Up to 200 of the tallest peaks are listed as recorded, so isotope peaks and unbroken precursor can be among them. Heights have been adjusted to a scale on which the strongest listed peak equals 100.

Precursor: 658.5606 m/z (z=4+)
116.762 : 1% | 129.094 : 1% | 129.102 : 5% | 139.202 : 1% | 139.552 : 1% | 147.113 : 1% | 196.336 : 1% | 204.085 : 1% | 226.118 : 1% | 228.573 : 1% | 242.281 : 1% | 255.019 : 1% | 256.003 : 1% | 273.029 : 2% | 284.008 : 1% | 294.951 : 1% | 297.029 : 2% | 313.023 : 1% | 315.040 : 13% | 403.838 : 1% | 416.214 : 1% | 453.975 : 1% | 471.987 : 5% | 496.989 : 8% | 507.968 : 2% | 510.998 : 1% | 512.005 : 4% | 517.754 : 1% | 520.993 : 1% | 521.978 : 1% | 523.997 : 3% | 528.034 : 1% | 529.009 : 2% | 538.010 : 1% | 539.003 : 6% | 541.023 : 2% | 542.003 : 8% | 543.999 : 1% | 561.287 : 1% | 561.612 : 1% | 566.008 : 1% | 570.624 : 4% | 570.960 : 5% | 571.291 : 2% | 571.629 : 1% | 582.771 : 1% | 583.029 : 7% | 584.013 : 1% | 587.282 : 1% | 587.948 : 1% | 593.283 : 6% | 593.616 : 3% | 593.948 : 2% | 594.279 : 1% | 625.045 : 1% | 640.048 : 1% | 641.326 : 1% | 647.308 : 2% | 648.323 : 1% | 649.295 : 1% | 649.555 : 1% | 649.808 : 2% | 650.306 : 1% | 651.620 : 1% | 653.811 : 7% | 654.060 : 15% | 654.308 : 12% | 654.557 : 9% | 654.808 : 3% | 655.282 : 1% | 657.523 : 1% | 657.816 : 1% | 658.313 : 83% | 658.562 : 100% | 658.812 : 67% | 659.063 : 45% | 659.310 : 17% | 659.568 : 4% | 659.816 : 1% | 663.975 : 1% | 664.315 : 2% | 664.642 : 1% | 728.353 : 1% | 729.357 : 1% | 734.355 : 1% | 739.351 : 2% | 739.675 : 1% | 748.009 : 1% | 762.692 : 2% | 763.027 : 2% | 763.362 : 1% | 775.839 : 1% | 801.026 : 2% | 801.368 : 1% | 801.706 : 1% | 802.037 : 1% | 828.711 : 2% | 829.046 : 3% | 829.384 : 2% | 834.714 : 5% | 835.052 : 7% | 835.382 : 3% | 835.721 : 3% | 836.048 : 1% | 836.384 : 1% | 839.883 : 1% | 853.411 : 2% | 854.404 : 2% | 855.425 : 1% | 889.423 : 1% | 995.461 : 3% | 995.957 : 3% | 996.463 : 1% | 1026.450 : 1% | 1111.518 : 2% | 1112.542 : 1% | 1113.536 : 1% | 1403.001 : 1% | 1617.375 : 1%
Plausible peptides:
1. KTDAPQPDVKEEEEEKEEEKDK at M+1, fairly confident
Theoretical neutral mass: 2629.2243 Da
Share of listed intensity explained: 75%
Cleavages seen: 12 of 21
Species: Homo sapiens
Precursor neutral mass: 2630.213 Da (M+1 peak)
Order not shown by the fragments: P5-Q6, P7-D8, E15-E17, E18-D21
Peak identities:
658.562,prec^4+i
658.313,prec^4
658.812,prec^4+2i
659.063,prec^4+3i
654.060,prec-17^4
654.308,prec-17^4+i
654.557,prec-17^4+2i
835.052,y21^3+i
653.811,prec-18^4
593.283,y14^3
834.714,y21^3
129.102,y1-18
654.808,prec-17^4+3i
593.616,y14^3+i
829.046,b21^3+i
835.382,y21^3+2i
995.957,y16^2+i
995.461,y16^2
835.721,y21^3+3i
853.411,b8
801.026,y20^3
593.948,y14^3+2i
762.692,y19^3
763.027,y19^3+i
828.711,b21^3
829.384,b21^3+2i
664.315,y16^3+i
996.463,y16^2+2i
517.754,y8^2
889.423,y14^2
763.362,y19^3+2i
641.326,b6
801.368,y20^3+i
663.975,y16^3
734.355,b13^2
839.883,y13^2
801.706,y20^3+2i
594.279,y14^3+3i
775.839,y12^2
648.323,y5
416.214,b4
147.113,y1

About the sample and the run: The sample derives from Homo sapiens. Protease for the digest: trypsin. Fragmentation: HCD.